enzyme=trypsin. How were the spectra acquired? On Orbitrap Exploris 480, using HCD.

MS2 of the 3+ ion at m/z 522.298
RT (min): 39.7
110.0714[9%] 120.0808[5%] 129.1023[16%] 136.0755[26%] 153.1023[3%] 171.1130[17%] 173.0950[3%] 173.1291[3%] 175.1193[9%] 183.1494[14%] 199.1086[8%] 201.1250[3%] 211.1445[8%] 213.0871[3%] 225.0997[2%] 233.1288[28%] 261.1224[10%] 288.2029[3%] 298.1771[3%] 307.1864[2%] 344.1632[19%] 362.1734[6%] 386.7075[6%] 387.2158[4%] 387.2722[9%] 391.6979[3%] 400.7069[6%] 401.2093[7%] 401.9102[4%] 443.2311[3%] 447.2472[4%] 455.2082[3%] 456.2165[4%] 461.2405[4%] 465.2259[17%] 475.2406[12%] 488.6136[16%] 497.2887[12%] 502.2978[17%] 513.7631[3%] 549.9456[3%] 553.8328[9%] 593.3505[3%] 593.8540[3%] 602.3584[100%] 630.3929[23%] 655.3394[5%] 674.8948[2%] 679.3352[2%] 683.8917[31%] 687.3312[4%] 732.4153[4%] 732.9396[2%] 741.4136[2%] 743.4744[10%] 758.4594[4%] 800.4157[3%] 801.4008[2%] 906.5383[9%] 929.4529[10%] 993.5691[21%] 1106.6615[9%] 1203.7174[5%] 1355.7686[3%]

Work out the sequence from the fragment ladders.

The 3+ precursor ion, m/z 522.298, has neutral mass 1563.872 Da.

y ladder, starting at 19.018 for water plus a proton, read from the C-terminus:
y1 175.1193: +156.1015 = R
y2 288.2029: +113.0836 = L/I
y3 387.2722: +99.0693 = V
y4 502.2978: +115.0256 = D
y5 630.3929: +128.0951 = K
y6 743.4744: +113.0815 = L/I
y7 906.5383: +163.0639 = Y
y8 993.5691: +87.0308 = S
y9 1106.6615: +113.0924 = L/I
y10 1203.7174: +97.0559 = P
Gap from the last y ion to MH+: 361.16 = unidentified residues

b series, read from the N-terminus, beginning at a proton (1.007):
b2 199.1086: +198.1013 = a gap consistent with P + T
b3 362.1734: +163.0648 = Y

So far the sequence reads <198.1013>YPLSYLKDVLR, with masses in place of the unread parts. L stands for leucine or isoleucine, which have the same mass.

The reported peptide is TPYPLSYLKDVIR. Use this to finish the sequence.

- TP: calculated 198.100, observed 198.1013
Calculated mass 1563.866 Da; observed 1563.872 Da.

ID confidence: 0.99
Matched peaks:
| m/z | ion |
|---|---|
| 136.08 | imm Y |
| 171.11 | a2 |
| 173.13 | int LS-CO |
| 175.12 | y1 |
| 183.15 | int PL-CO |
| 199.11 | b2 |
| 201.13 | int LS |
| 211.14 | int PL |
| 233.13 | int PY-CO |
| 261.12 | int PY |
| 288.20 | y2 |
| 298.18 | int PLS |
| 307.19 | y5-NH3++ |
| 344.16 | b3-H2O |
| 362.17 | b3 |
| 387.27 | y3 |
| 401.91 | y10+++ |
| 461.24 | int YPLS |
| 488.61 | y12+++ |
| 497.29 | y8++ |
| 502.30 | y4 |
| 553.83 | y9++ |
| 593.35 | y10-H2O++ |
| 593.85 | y10-NH3++ |
| 602.36 | y10++ |
| 630.39 | y5 |
| 674.89 | y11-H2O++ |
| 683.89 | y11++ |
| 732.42 | y12++ |
| 743.47 | y6 |
| 906.54 | y7 |
| 993.57 | y8 |
| 1106.66 | y9 |
| 1203.72 | y10 |